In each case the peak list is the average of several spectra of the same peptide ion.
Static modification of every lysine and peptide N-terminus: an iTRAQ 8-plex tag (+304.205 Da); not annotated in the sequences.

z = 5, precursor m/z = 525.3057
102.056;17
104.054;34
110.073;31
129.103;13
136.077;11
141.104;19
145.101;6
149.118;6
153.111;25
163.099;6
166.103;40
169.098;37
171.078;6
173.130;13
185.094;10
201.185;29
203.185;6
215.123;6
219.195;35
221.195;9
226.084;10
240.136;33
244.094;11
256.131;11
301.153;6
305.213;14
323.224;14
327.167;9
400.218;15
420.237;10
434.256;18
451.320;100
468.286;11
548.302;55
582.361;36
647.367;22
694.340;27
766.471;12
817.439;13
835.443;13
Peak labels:
451.320,y1
582.361,y2
434.256,b1
548.302,b2
647.367,b3
835.443,b5
817.439,b5-18
240.136,PAA internal
256.131,SPA internal
327.167,SPAA internal
102.056,imm E
104.054,imm M
305.213,whole tag
Best hit: ENVTSIIGN[Deamidated]GVVLSPAALMK
Conf.: probable
Intensity explained: 47%; Bonds covered: 6 of 19; Protein match: Adenylosuccinate synthetase (purA, P0A7D4); Location: 63-82

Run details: Source species: Escherichia coli. The experiment used HCD for fragmentation.